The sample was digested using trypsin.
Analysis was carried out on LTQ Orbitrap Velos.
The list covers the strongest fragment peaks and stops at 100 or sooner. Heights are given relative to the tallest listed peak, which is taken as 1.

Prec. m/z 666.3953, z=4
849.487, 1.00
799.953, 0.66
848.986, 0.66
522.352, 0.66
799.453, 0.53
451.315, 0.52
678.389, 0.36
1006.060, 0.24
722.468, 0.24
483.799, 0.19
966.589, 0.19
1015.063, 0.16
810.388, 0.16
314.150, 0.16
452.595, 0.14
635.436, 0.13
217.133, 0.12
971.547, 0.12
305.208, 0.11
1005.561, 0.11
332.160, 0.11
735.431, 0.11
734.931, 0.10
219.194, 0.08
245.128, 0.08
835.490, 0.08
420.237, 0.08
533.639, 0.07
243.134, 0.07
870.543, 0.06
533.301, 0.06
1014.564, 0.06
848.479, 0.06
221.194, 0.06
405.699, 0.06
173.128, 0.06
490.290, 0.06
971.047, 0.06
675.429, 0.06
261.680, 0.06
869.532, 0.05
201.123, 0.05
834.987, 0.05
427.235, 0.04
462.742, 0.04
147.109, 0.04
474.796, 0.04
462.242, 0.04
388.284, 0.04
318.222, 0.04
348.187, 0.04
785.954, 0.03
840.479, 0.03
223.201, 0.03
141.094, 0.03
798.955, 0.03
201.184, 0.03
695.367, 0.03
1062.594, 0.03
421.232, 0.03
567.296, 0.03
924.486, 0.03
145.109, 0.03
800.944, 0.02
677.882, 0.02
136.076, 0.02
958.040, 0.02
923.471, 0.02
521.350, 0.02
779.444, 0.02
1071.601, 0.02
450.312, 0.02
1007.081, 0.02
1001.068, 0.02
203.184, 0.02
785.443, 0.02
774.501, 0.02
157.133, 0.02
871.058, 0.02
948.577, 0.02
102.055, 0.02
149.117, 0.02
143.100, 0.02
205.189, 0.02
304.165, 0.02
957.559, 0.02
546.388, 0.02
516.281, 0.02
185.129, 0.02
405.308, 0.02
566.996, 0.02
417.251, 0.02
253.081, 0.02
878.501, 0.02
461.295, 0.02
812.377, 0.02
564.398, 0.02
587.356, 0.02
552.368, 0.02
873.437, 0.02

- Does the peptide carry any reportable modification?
  Yes. On the peptide: an iTRAQ 8-plex tag on the N-terminus, an iTRAQ 8-plex tag on K6 and an iTRAQ 8-plex tag on K15.

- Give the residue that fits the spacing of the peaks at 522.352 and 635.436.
  The gap amounts to 113.084; the matching residue is leucine or isoleucine (L/I) at residue mass 113.084.

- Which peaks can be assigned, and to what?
  y1 +K[+304.2054] = 451.315 | y2 +A = 522.352 | y2^2+ = 261.680 | y3 +L = 635.436 | y3^2+ = 318.222 | y4 +S = 722.468 | y5 +F = 869.532 | y6 +P = 966.589 | y6^2+ = 483.799 | y10^2+ = 870.543 | b1 +[+304.2054]-D = 420.237 | b3 +FQ = 695.367 | b4 +D = 810.388 | b5 +I = 923.471 | b6^2+ +K[+304.2054] = 678.389 | b7^2+ +L = 734.931 | b8^2+ +E = 799.453 | b9^2+ +V = 848.986 | b11^2+ +PF = 971.047 | b12^2+ +S = 1014.564 | y6-H2O = 948.577 | y6-H2O^2+ = 474.796 | b9-NH3^2+ = 840.479 | b12-H2O^2+ = 1005.561 | b13-NH3^2+ = 1062.594 | int(LA-CO) = 157.133 | int(SL-CO) = 173.128 | int(LA) = 185.129 | int(SL) = 201.123 | int(PF-CO) = 217.133 | int(LE) = 243.134 | int(PF) = 245.128 | int(PFS-H2O) = 314.150 | int(PFS) = 332.160 | int(FSL) = 348.187 | int(PFSLA) = 516.281 | int(IK[+304.2054]) = 546.388 | int(K[+304.2054]LE) = 675.429 | int(DIK[+304.2054]L) = 774.501 | E immonium = 102.055 | b7^2+ isotope = 735.431 | b8^2+ isotope = 799.953 | b9^2+ isotope = 849.487 | b11^2+ isotope = 971.547 | b12-H2O^2+ isotope = 1006.060

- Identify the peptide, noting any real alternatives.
  [+304.2054]-DFQDIK[+304.2054]LEVPFSLAK[+304.2054]
Reliability: near certain, 99%

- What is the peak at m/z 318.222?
  m/z 318.222 is labelled y3^2+, which refers to the last 3 residues (LAK), charge 2+.

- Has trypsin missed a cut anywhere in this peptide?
  1 missed, following K6.

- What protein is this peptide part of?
  Uncharacterized protein (PTTT1_LOCUS52371, A0A8J9X8J5), residues 88 to 102.

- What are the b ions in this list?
  b1, b3, b4, b5, b6, b7, b8, b9, b11 and b12.